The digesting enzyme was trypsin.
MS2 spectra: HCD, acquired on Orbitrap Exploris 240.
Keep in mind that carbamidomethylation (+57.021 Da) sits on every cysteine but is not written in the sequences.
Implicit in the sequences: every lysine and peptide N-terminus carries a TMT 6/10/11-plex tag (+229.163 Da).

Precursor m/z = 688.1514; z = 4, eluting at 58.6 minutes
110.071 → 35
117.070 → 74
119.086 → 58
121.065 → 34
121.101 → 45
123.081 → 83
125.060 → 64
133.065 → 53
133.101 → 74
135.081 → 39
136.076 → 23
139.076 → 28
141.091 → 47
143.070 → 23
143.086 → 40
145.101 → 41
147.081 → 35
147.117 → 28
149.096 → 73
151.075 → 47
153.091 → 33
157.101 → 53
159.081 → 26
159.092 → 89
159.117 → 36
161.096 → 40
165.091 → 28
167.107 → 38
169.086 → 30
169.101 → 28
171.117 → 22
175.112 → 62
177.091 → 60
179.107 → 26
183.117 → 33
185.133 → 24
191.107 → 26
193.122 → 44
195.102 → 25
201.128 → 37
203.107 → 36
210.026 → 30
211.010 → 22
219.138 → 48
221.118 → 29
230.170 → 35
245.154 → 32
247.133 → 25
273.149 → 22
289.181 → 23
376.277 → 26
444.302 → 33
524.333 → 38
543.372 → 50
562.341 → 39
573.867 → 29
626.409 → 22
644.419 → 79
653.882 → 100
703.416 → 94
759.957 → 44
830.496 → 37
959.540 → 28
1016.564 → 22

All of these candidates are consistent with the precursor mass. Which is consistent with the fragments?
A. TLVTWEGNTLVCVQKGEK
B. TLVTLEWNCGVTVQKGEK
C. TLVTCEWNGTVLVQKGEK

Option A. Matched fragment ions of the b and y series: 13 for A, 7 for B and 7 for C.

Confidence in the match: very high
Interpreted peaks:
159.092 imm. W
230.170 tag ion
376.277 y1
444.302 b2
524.333 y5++
543.372 b3
562.341 y3
573.867 y6++
626.409 b4-H2O
644.419 b4
653.882 y7++
703.416 y8++
759.957 y9++
830.496 b5
959.540 b6
1016.564 b7